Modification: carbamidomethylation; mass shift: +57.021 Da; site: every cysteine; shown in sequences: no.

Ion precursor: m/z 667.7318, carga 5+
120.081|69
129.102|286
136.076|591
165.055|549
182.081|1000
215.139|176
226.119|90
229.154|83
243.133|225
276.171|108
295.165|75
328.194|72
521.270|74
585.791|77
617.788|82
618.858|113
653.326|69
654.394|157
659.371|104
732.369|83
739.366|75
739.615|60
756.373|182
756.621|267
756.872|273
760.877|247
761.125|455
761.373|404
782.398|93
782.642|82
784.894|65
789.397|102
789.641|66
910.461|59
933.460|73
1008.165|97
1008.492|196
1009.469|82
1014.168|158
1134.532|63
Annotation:
| m/z | ion |
|---|---|
| 182.081 | y1 +Y |
| 295.165 | y2 +L |
| 910.461 | y8 |
| 243.133 | b2 +IE |
| 1134.532 | b10 |
| 1014.168 | b27^3 |
| 215.139 | a2 |
| 120.081 | imm(F) |
| 136.076 | imm(Y) |
Best match: IEFKTEADAEKTFEEKQGTEIDGRSISLY [60%]
Measured neutral mass: 3333.623 Da

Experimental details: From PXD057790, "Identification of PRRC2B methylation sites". The sample under study is from Homo sapiens. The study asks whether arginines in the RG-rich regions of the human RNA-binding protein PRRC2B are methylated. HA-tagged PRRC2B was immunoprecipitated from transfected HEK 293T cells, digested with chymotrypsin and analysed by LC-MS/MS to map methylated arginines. Anti-HA immunoprecipitation from HEK 293T cells; S-trap digestion with chymotrypsin, reduction and alkylation, Oasis HLB cleanup; nanoAcquity nanoLC on Q Exactive Plus, DDA Top10; Proteome Discoverer search for arginine methylation. The digest was prepared with chymotrypsin. Ion dissociation was performed by HCD.